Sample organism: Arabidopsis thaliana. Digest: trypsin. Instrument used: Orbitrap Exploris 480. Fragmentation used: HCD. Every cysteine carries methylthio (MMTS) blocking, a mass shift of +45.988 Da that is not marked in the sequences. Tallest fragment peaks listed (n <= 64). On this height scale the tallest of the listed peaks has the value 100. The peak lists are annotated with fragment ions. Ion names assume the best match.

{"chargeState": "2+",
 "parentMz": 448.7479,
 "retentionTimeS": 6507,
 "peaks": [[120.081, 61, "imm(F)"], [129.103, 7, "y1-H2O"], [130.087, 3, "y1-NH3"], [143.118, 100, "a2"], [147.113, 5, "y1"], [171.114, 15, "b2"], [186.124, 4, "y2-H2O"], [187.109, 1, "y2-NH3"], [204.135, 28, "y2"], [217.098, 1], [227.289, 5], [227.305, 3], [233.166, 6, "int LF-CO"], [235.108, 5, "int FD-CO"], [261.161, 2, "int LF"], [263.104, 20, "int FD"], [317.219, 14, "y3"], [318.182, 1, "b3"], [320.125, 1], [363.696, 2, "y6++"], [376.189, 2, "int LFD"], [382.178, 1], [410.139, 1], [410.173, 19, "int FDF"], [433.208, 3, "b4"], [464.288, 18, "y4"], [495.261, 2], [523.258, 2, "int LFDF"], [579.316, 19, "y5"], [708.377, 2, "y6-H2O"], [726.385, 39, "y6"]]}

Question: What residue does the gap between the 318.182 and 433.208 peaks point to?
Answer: The gap comes to 115.026. The residue that fits is aspartate (D), residue mass 115.027.

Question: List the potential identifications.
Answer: GLFDFLGK
Chance of being right: 99%

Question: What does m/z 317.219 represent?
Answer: It is y3 at m/z 317.219: the last 3 residues (LGK), charge 1+.